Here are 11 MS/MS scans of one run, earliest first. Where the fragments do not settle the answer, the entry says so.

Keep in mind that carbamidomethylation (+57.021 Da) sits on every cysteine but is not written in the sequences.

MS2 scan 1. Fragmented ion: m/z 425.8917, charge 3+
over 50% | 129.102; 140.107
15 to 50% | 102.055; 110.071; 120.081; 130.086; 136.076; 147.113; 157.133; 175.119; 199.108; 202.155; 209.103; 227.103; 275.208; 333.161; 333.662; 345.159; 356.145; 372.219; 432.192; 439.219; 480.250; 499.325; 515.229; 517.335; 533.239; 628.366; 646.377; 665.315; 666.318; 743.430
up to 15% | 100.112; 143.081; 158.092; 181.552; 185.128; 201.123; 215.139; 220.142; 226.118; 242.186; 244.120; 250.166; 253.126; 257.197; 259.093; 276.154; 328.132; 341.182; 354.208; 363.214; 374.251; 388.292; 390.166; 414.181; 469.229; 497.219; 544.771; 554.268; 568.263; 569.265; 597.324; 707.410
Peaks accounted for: 147.113 = y1 | 275.208 = y2 | 388.292 = y3 | 517.335 = y4 | 646.377 = y5 | 743.430 = y6 | 372.219 = y6^2 | 185.128 = b1 | 345.159 = b2 | 432.192 = b3 | 533.239 = b4 | 129.102 = y1-H2O | 130.086 = y1-NH3 | 257.197 = y2-H2O | 499.325 = y4-H2O | 250.166 = y4-H2O^2 | 628.366 = y5-H2O | 363.214 = y6-H2O^2 | 328.132 = b2-NH3 | 414.181 = b3-H2O | 515.229 = b4-H2O | 157.133 = a1 | 356.145 = internal-PEE | 469.229 = internal-PEEI | 597.324 = internal-PEEIK | 102.055 = E immonium
ID: (+56.03)-KCSTPEEIKK
Confidence in the match: 75%
Not ruled out: K(+56.03)CSTPEEIKK (15%)
The site of the modification is ambiguous.

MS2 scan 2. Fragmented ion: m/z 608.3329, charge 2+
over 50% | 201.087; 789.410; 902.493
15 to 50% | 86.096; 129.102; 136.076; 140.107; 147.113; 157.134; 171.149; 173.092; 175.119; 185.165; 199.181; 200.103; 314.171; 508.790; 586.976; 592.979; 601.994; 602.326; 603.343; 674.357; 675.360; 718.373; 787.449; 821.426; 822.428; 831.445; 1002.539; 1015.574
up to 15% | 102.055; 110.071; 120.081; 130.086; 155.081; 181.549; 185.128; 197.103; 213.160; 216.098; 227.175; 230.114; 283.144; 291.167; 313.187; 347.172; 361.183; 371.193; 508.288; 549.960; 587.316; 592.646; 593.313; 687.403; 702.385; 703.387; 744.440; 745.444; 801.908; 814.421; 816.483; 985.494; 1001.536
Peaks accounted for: 147.113 = y1 | 291.167 = y3 | 603.343 = y5 | 718.373 = y6 | 789.410 = y7 | 902.493 = y8 | 1015.574 = y9 | 508.288 = y9^2 | 201.087 = b2 | 314.171 = b3 | 129.102 = y1-H2O | 130.086 = y1-NH3 | 173.092 = a2 | 371.193 = internal-ADK(+56.03) | 86.096 = L/I immonium | 102.055 = E immonium
ID: AEIIADK(+56.03)QSGK
Confidence in the match: 90%
PTMs: propionylation on K7
Monoisotopic mass: 1214.6507 Da
Order not shown by the fragments: A1-E2, K7-Q8, S9-G10

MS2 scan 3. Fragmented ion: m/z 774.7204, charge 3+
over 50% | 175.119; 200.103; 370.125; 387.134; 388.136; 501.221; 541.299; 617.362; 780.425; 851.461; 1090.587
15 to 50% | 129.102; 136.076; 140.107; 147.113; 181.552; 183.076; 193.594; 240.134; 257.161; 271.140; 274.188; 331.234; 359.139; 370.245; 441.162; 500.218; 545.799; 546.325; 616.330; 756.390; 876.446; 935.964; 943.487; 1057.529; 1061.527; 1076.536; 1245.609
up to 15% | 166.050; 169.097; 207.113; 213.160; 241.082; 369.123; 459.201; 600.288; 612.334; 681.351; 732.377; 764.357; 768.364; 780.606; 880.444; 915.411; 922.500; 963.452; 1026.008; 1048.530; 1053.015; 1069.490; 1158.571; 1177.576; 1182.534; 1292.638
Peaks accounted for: 147.113 = y1 | 331.234 = y2 | 546.325 = y4 | 617.362 = y5 | 780.425 = y6 | 943.487 = y7 | 1057.529 = y8 | 1158.571 = y9 | 1245.609 = y10 | 880.444 = y15^2 | 1026.008 = y17^2 | 1061.527 = y18^2 | 200.103 = b2 | 271.140 = b3 | 963.452 = b9 | 1076.536 = b10 | 129.102 = y1-H2O | 935.964 = y16-NH3^2 | 1053.015 = y18-NH3^2 | 183.076 = b2-NH3 | 136.076 = Y immonium
ID: AQAYQTGKDISTNYYASQK(+56.03)K picked at isotope +1
Confidence in the match: 90%
PTMs: propionylation on K19
Monoisotopic mass: 2320.1335 Da
Order not shown by the fragments: A1-Q2, Y4-Q5, T6-D9, S17-Q18

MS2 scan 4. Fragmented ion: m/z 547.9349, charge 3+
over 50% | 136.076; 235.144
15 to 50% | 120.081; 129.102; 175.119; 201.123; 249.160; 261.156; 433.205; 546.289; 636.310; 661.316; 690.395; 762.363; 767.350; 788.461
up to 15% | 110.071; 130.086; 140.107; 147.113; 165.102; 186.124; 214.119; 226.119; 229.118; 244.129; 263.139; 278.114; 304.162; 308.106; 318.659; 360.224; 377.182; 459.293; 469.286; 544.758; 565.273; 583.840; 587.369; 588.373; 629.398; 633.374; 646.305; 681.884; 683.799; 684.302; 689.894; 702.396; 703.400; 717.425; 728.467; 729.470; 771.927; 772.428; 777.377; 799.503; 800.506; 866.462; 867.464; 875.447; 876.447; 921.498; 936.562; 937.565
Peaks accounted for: 175.119 = y1 | 304.162 = y2 | 433.205 = y3 | 546.289 = y4 | 661.316 = y5 | 762.363 = y6 | 875.447 = y7 | 565.273 = b4 | 636.310 = b5 | 318.659 = b5^2 | 767.350 = b6 | 110.071 = H immonium
ID: NK(+56.03)HEAMITDLEER
Confidence in the match: 85%
PTMs: propionylation on K2
Monoisotopic mass: 1640.7828 Da
Order not shown by the fragments: N1-E4

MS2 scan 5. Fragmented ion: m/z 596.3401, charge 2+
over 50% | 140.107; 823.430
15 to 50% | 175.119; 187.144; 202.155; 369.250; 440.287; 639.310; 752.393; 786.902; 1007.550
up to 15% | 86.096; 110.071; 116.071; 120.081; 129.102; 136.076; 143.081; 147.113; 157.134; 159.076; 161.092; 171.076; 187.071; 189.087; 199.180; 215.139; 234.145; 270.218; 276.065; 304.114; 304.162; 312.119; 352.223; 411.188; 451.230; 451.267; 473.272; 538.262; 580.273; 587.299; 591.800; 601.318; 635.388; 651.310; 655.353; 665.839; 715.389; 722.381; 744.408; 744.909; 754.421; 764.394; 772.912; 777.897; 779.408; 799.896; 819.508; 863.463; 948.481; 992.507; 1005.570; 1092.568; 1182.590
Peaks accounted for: 175.119 = y1 | 304.162 = y2 | 451.230 = y3 | 538.262 = y4 | 639.310 = y5 | 752.393 = y6 | 823.430 = y7 | 1007.550 = y8 | 369.250 = b2 | 440.287 = b3 | 352.223 = b2-NH3 | 157.134 = a1 | 161.092 = internal-TS-CO | 171.076 = internal-TS-H2O | 187.144 = internal-LT-CO | 189.087 = internal-TS | 215.139 = internal-LT | 86.096 = L/I immonium | 120.081 = F immonium
ID: K(+56.03)K(+56.03)ALTSFER
Confidence in the match: 80%
Not ruled out: (+56.03)-KK(+56.03)ALTSFER (5%)
The site of the modification is ambiguous.

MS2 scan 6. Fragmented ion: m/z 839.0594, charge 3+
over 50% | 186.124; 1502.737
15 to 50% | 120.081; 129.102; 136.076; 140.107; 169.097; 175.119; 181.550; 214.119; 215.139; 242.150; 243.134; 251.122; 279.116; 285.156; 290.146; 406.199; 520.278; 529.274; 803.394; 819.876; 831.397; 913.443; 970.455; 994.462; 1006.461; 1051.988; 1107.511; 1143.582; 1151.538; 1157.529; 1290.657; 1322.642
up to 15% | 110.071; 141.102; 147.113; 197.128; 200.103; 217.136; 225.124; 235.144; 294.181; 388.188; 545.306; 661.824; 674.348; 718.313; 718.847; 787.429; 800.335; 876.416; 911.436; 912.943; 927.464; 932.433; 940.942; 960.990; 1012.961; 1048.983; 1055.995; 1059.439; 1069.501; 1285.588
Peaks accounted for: 175.119 = y1 | 545.306 = y4 | 674.348 = y5 | 787.429 = y6 | 1143.582 = y9 | 1290.657 = y10 | 1502.737 = y12 | 912.943 = y15^2 | 970.455 = y16^2 | 1051.988 = y17^2 | 1151.538 = y19^2 | 214.119 = b2 | 285.156 = b3 | 1107.511 = y18-NH3^2 | 186.124 = a2 | 200.103 = internal-AQ | 215.139 = internal-IE-CO | 225.124 = internal-IE-H2O | 242.150 = internal-QI | 243.134 = internal-IE | 110.071 = H immonium | 120.081 = F immonium | 136.076 = Y immonium | 913.443 = y15^2 isotope
ID: NVAQYN(+0.98)ANHPDFPMQIEQLER
Confidence in the match: 80%
Not ruled out: NVAQYNAN(+0.98)HPDFPMQIEQLER (15%)
The site of the modification is ambiguous.

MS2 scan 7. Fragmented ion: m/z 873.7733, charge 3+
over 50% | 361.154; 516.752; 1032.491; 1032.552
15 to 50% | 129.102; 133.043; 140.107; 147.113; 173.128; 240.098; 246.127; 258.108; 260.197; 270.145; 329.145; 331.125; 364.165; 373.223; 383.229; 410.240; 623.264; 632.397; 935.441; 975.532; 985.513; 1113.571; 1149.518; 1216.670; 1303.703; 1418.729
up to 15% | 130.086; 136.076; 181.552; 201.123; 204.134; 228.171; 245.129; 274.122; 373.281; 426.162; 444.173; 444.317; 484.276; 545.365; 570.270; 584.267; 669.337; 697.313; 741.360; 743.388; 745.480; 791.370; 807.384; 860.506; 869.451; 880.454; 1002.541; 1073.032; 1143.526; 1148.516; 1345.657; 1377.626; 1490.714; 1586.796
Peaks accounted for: 147.113 = y1 | 204.134 = y2 | 364.165 = y3 | 623.264 = y5 | 807.384 = y6 | 935.441 = y8 | 1032.491 = y9 | 516.752 = y9^2 | 1073.032 = y18^2 | 201.123 = b2 | 361.154 = b3 | 1345.657 = b11 | 1586.796 = b13 | 129.102 = y1-H2O | 130.086 = y1-NH3 | 1143.526 = y10-NH3 | 173.128 = a2 | 373.223 = internal-PFK | 410.240 = internal-PGAK(+56.03) | 570.270 = internal-PGAK(+56.03)C | 669.337 = internal-PGAK(+56.03)CV | 741.360 = internal-PLCELQ | 743.388 = internal-PFKPLC | 133.043 = C(cam) immonium
ID: SLCIPFKPLCELQPGAK(+56.03)CVCGK picked at isotope +1
Confidence in the match: 90%
PTMs: propionylation on K17
Monoisotopic mass: 2617.2889 Da
Order not shown by the fragments: S1-L2, P5-E11, L12-Q13, G15-A16, C18-V19

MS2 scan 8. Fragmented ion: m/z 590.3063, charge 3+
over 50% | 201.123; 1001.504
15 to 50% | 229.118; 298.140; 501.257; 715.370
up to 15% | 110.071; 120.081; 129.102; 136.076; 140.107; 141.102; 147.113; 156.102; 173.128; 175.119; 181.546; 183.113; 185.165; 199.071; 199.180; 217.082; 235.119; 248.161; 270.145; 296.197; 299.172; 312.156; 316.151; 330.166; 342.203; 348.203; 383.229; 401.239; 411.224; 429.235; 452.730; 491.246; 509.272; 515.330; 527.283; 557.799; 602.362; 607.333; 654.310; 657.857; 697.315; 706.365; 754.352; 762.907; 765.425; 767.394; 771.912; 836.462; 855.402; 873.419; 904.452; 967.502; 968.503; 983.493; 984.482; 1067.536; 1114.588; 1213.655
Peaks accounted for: 175.119 = y1 | 515.330 = y4 | 602.362 = y5 | 765.425 = y6 | 836.462 = y7 | 967.502 = y8 | 229.118 = b2 | 527.283 = b4 | 509.272 = b4-H2O | 201.123 = a2 | 120.081 = F immonium | 136.076 = Y immonium
ID: EVNK(+56.03)FQMAYSNLLR
Confidence in the match: 90%
PTMs: propionylation on K4
Monoisotopic mass: 1767.8978 Da
Order not shown by the fragments: E1-V2, N3-K4, F5-Q6, N11-L13

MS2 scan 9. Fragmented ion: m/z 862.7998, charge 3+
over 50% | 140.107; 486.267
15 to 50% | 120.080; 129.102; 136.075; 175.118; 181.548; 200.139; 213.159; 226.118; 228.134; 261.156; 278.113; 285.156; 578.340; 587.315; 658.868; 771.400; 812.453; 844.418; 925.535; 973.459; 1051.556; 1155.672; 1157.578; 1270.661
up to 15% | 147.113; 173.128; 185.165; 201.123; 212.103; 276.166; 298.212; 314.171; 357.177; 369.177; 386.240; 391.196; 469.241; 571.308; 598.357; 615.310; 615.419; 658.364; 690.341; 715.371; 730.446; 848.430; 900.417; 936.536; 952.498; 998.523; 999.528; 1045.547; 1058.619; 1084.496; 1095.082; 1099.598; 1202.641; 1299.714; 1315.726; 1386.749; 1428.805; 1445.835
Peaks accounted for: 175.118 = y1 | 936.536 = y8 | 1099.598 = y9 | 1299.714 = y11 | 1386.749 = y12 | 952.498 = y17^2 | 1045.547 = y19^2 | 1095.082 = y20^2 | 228.134 = b2 | 285.156 = b3 | 1270.661 = b13-NH3 | 200.139 = a2 | 136.075 = Y immonium
ID: NLGIVSVTSTDISSLYAK(+56.03)AQHVAR
Confidence in the match: 35%

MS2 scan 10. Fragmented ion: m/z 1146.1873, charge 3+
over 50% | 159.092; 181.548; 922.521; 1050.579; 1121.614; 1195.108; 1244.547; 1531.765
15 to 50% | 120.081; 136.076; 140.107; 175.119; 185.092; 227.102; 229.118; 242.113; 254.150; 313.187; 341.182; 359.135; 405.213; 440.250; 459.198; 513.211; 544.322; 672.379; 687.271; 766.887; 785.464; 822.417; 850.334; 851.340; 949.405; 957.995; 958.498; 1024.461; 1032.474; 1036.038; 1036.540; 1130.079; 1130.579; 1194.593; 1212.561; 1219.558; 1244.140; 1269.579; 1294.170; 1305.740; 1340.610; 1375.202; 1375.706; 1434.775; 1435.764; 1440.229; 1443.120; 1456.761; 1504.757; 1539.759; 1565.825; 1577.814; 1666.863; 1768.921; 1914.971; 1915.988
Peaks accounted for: 175.119 = y1 | 1032.474 = y8 | 1244.547 = y10 | 1219.558 = y20^2 | 185.092 = b2 | 242.113 = b3 | 341.182 = b4 | 440.250 = b5 | 1340.610 = y11-NH3 | 313.187 = a4 | 120.081 = F immonium | 136.076 = Y immonium
ID: SPGVVISDDEPGYDLDLFCIPN(+0.98)HYAEDLER
Confidence in the match: 85%
PTMs: deamidation on N22
Monoisotopic mass: 3435.5453 Da
Order not shown by the fragments: S1-P2, I6-E10, P11-I20, P21-N22, H23-E29

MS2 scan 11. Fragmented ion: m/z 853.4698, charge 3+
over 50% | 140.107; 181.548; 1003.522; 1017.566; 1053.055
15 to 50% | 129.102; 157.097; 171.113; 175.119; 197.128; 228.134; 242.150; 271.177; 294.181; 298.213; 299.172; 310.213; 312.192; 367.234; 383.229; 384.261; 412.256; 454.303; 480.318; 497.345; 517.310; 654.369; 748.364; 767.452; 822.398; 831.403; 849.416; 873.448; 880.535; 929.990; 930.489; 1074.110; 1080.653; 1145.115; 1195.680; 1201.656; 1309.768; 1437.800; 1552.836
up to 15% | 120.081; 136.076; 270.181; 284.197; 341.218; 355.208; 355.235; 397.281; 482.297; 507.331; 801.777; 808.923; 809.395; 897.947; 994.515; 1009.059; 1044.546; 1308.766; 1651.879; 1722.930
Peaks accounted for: 355.208 = y3 | 748.364 = y6 | 849.416 = y7 | 808.923 = y14^2 | 873.448 = y15^2 | 929.990 = y16^2 | 1003.522 = y17^2 | 1053.055 = y18^2 | 1145.115 = y19^2 | 1201.656 = y20^2 | 157.097 = b2 | 270.181 = b3 | 454.303 = b4 | 831.403 = y7-H2O | 994.515 = y17-H2O^2 | 1044.546 = y18-NH3^2 | 129.102 = a2 | 397.281 = internal-VLK(+56.03) | 120.081 = F immonium | 136.076 = Y immonium
ID: GVLK(+56.03)VFLENVIRDAVTYTEHAK
Confidence in the match: 40%

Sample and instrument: The study covers Escherichia coli and Homo sapiens. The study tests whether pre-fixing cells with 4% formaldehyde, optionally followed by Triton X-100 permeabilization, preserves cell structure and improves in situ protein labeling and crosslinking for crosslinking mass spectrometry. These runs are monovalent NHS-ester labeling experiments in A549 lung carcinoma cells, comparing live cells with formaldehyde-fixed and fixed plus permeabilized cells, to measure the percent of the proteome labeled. Sample details: strain: A549; material: cells; treatment: no fixation; dose: 1 mM labeling reagent; time: 30 min labeling; medium: Ham's F-12K with 10% FBS. The sample was digested using trypsin. Instrument used: Orbitrap Eclipse. Fragmentation used: HCD.